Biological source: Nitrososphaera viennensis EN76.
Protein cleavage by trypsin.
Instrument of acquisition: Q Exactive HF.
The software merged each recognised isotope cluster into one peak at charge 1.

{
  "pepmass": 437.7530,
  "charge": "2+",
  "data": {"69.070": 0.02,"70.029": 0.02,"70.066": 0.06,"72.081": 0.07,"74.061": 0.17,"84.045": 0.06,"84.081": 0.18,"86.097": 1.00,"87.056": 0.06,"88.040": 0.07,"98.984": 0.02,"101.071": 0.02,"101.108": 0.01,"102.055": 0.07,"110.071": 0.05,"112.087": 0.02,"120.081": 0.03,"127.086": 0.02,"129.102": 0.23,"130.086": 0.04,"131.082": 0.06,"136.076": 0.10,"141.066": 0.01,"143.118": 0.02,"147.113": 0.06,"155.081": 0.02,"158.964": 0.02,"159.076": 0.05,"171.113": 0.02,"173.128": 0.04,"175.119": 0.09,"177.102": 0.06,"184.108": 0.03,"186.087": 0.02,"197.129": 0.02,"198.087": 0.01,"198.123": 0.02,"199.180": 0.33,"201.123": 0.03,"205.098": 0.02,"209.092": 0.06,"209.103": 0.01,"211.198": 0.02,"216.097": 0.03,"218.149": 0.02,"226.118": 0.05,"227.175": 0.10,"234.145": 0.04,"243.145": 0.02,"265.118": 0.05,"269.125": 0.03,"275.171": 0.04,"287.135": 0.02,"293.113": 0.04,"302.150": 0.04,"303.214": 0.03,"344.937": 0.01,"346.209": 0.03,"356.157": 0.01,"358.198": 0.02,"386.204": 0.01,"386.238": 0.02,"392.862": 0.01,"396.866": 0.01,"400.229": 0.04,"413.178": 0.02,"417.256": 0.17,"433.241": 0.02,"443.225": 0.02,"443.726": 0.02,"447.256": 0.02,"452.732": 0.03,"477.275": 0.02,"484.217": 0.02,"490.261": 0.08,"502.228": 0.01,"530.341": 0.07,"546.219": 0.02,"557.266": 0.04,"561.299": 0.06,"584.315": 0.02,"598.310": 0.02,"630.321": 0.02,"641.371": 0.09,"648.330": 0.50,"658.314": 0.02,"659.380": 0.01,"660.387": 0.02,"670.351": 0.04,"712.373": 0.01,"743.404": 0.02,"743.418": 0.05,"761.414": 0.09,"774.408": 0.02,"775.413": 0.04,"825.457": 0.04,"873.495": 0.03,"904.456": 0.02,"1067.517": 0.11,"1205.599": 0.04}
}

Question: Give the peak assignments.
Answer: 147.113: y1+ | 218.149: y2+ | 275.171: y3+ | 346.209: y4+ | 433.241: y5+ | 490.261: y6+ | 561.299: y7+ | 648.330: y8+ | 761.414: y9+ | 227.175: b2+ | 129.102: y1-H2O+ | 130.086: y1-NH3+ | 201.123: y2-NH3+ | 630.321: y8-H2O+ | 743.404: y9-H2O+ | 199.180: a2+ | 131.082: internal SA-CO | 141.066: internal SA-H2O | 159.076: internal SA | 198.087: internal SAG-H2O | 216.097: internal SAG | 287.135: internal AGSA | 84.081: immonium K-NH3 | 86.097: immonium L/I | 101.108: immonium K

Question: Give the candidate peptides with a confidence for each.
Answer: ILSAGSAGAK 99%

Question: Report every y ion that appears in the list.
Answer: y1, y2, y3, y4, y5, y6, y7, y8 and y9.

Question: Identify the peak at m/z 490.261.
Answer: m/z 490.261 is assigned as y6+, that is, the last 6 residues (GSAGAK), charge 1+.

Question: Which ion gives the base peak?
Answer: The ion observed at m/z 86.097 is immonium L/I. It represents the immonium ion of leucine or isoleucine.

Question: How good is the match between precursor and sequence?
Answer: The mass error is -0.6 ppm, as the calculated m/z is 437.7533.